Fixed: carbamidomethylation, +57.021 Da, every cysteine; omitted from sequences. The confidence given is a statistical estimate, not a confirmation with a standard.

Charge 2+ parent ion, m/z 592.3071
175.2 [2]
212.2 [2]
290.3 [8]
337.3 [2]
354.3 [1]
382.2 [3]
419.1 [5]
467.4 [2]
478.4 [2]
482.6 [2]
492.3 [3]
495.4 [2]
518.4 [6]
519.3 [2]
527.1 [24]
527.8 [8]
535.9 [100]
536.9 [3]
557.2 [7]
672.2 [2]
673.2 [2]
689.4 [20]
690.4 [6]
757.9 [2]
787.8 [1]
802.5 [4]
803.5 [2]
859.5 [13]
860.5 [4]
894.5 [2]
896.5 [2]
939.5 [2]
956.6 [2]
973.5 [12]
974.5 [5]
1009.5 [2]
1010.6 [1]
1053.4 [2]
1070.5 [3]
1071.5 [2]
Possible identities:
* IPNGLNGVEDR, probability 99%
Mods: none | Monoisotopic mass: 1182.5993 Da | Precursor error: +0.3 ppm | Matched intensity: 84% | Bonds covered: 8 of 10 | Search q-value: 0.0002 | Precursor neutral mass: 1182.600 Da | Order not fixed by the main ion series: N6-G7, V8-E9
Assignments: 175.2 -> y1 +R | 290.3 -> y2 +D | 518.4 -> y4 +VE | 689.4 -> y6 +NG | 802.5 -> y7 +L | 859.5 -> y8 +G | 973.5 -> y9 +N | 1070.5 -> y10 +P | 535.9 -> y10(2+) | 382.2 -> b4 | 495.4 -> b5 +L | 894.5 -> b9 | 1009.5 -> b10 +D | 557.2 -> y5-H2O | 527.1 -> y10-H2O(2+) | 519.3 -> y4 13C | 690.4 -> y6 13C | 803.5 -> y7 13C | 860.5 -> y8 13C | 974.5 -> y9 13C | 1010.6 -> b10 13C | 1071.5 -> y10 13C

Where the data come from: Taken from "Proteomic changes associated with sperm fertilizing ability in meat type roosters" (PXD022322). Source organism: Gallus gallus. Sample details: material: spermatozoa. The protein sample was treated with trypsin for digestion. Recorded on LTQ Orbitrap Velos. Fragments were measured at unit resolution, so match them within 0.5 m/z.